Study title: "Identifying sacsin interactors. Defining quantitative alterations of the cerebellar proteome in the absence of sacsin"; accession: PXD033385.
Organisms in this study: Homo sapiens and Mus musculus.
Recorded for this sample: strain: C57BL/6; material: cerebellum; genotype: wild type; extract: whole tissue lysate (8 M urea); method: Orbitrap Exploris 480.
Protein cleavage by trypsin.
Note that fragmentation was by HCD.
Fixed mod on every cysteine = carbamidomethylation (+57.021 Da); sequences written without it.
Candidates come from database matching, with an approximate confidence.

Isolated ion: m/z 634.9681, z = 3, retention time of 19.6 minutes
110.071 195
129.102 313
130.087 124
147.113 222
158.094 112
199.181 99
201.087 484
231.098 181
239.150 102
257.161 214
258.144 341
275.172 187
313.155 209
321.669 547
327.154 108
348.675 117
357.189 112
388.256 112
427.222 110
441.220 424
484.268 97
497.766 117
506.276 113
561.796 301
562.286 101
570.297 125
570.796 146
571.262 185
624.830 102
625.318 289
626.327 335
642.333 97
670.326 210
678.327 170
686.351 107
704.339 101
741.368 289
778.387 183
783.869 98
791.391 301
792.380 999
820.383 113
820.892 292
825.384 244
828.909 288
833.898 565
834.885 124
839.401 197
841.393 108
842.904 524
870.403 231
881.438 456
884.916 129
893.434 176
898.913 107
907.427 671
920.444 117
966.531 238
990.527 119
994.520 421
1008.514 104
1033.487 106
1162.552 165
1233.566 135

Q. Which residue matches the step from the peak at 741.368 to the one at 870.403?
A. Gap of 129.035 observed, consistent with residue mass 129.043 for glutamate (E).

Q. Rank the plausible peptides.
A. GERNNVAENQSRVETEA
Probability correct: 0.99

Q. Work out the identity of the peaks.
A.
791.39	y7
1033.49	y9 +NQ
1162.55	y10 +E
1233.57	y11 +A
571.26	b5
670.33	b6 +V
741.37	b7 +A
870.40	b8 +E
678.33	b12^2+
792.38	b14^2+ +VE
842.90	b15^2+ +T
907.43	b16^2+ +E
201.09	y2-H2O
686.35	y6-H2O
327.15	b6-NH3^2+
783.87	b14-NH3^2+
833.90	b15-H2O^2+
898.91	b16-NH3^2+
642.33	a6

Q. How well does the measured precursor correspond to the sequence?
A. Error in ppm: -0.1 (calculated m/z 634.9682).